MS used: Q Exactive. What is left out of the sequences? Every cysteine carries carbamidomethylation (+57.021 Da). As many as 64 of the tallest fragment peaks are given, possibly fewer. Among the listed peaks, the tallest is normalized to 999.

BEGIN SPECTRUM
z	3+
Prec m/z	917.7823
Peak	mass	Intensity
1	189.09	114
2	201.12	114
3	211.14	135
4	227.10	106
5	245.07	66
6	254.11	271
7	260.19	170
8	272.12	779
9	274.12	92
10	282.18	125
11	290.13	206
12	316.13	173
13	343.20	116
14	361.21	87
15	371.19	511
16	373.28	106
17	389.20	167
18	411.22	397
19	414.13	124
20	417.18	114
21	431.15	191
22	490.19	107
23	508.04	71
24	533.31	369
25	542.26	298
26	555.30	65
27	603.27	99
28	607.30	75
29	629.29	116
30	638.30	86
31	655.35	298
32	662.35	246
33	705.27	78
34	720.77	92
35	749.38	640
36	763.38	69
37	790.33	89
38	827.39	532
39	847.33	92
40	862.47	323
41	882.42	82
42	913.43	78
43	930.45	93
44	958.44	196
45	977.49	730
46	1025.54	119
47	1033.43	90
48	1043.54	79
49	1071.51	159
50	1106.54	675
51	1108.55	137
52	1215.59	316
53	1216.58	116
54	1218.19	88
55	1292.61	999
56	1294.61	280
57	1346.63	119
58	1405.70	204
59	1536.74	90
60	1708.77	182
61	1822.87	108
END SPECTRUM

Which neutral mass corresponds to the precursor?
Neutral mass = 3 × (m/z − 1.00728) = 2750.325 Da.

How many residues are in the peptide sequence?
Residue count: 24.

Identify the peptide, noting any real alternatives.
- TSTVPLAEMLGDMIWEDLSECLIK: very strong

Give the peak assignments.
  1292.61 y10
  272.12 b3-18
  977.49 y8
  1106.54 y9
  749.38 y6
  371.19 b4-18
  411.22 internal PLAE
  533.31 y4
  862.47 y7
  1215.59 b12
  542.26 internal PLAEM
  655.35 internal PLAEML
  662.35 y5
  290.13 b3
  1405.70 y11
  431.15 internal WED
  1708.77 y14
  316.13 internal WE
  260.19 y2
  389.20 b4
  211.14 internal PL
  282.18 internal PLA
  1346.63 b13
  1025.54 b10-18
  1216.58 b12 iso1
  417.18 internal MLGD
  189.09 b2
  201.12 internal TV
  490.19 internal LSEC
  373.28 y3
  930.45 b9
  274.12 internal CL
  1536.74 y12
  361.21 a4
  638.30 y10-17^2+
  1043.54 b10
  245.07 internal ED

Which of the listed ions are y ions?
y2, y3, y4, y5, y6, y7, y8, y9, y10, y11, y12 and y14.

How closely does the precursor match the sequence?
Calculated m/z: 917.7812; error: +1.2 ppm.

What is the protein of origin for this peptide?
Centromere/kinetochore protein zw10 homolog (ZW10, O43264), residues 321 to 344.